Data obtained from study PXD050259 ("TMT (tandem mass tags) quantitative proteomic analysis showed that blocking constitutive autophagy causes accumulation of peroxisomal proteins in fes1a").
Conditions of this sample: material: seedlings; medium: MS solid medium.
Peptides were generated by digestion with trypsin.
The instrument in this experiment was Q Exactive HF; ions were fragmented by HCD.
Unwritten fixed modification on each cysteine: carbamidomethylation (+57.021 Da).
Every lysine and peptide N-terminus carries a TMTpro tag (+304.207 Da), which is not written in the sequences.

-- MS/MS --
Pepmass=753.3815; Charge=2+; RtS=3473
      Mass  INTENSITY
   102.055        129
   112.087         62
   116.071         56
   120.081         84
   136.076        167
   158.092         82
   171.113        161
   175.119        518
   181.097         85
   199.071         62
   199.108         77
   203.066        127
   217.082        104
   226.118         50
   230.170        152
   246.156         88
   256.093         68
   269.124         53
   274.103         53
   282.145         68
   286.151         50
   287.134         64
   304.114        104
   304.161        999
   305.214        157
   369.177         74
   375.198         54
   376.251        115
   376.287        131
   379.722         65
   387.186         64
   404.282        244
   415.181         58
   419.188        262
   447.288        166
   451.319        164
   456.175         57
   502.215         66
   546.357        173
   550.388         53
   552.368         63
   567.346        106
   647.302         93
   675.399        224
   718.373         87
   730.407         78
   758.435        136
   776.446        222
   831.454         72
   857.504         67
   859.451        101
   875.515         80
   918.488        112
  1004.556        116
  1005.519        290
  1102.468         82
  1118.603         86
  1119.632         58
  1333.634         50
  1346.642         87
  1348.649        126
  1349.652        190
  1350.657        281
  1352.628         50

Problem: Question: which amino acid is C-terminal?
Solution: Arginine (R)

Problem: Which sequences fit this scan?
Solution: VYYELDDER
Match confidence: fairly high, 90%

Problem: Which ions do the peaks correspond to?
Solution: imm E at 102.055; imm R-NH3 at 112.087; imm Y at 136.076; y1-NH3 at 158.092; y1 at 175.119; y2-H2O at 286.151; y2-NH3 at 287.134; y2 at 304.161; cleaved tag at 305.214; a1 at 376.287; b1 at 404.282; y3 at 419.188; internal YYE at 456.175; b2 at 567.346; y5 at 647.302; b3 at 730.407; a4 at 831.454; b4 at 859.451; y8 at 1102.468

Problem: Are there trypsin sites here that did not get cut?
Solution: No site was missed.

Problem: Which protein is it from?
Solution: 2-oxoglutarate dehydrogenase, mitochondrial (At3g55410, F4IWV2), residues 901 to 909; number of other genes with the same peptide: 2.